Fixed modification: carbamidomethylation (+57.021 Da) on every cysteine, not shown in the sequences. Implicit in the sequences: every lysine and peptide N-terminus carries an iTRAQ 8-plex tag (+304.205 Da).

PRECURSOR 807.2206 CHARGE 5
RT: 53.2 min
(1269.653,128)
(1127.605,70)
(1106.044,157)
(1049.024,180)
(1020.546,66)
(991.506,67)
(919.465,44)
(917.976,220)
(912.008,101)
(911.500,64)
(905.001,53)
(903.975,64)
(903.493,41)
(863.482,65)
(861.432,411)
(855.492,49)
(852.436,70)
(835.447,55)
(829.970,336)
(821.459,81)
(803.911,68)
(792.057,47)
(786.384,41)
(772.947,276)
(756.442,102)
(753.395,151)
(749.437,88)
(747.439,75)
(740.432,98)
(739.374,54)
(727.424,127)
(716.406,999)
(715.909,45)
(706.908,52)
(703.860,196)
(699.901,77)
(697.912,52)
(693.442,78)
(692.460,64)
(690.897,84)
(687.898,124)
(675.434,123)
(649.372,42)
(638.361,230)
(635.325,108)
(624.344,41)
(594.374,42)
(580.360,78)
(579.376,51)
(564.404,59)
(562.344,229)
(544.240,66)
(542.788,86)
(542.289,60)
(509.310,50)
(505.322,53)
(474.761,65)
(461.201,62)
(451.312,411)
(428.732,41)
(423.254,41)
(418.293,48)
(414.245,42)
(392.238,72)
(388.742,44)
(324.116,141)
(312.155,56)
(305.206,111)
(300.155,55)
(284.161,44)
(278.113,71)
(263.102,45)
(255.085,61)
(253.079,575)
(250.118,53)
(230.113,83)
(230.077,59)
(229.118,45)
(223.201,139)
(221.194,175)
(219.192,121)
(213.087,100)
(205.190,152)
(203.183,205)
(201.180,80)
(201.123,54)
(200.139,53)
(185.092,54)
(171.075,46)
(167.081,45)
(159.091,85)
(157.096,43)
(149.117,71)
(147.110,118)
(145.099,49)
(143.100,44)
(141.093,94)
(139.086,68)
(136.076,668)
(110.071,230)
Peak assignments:
- 110.071: imm(H)
- 136.076: imm(Y)
- 157.096: int. GV
- 185.092: int. PD-CO
- 201.123: int. VT
- 213.087: int. PD
- 229.118: int. DL
- 230.077: int. DN
- 250.118: int. NY-CO
- 263.102: int. FD
- 278.113: int. NY
- 392.238: b1
- 451.312: y1
- 505.322: b2
- 562.344: b3
- 564.404: y2
- 638.361: y8++
- 675.434: b4
- 687.898: y9++
- 693.442: y3
- 703.860: b11++
- 716.406: y10++
- 753.395: b12++
- 772.947: y11++
- 803.911: b13++
- 821.459: y12-NH3++
- 829.970: y12++
- 852.436: b14-H2O++
- 861.432: b14++
- 911.500: y13++
- 912.008: y13++ iso1
- 917.976: b15++
- 991.506: b16++
- 1020.546: y6
- 1049.024: b17++
- 1106.044: b18++
- 1269.653: b10
ID: SLGLTSADGYHVTDLFDNYNLGVVRPDDELK (99%)
Elemental formula: C165[13C]14H279N45[15N]2O58
Calculated monoisotopic mass: 4031.0737 Da
Precursor error: -1.8 ppm
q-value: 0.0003
Measured neutral mass: 4031.067 Da
Stretches of unproven order: T5-Y10, V24-R25, P26-D28

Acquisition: The sample comes from Penaeus vannamei. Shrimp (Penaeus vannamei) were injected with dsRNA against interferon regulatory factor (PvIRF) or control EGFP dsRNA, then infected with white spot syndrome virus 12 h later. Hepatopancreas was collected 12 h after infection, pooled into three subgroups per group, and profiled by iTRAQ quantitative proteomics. Sample details: material: hepatopancreas; treatment: white spot syndrome virus infection; time: 12 h post infection. Peptides were generated by digestion with trypsin. Measured on Q Exactive HF.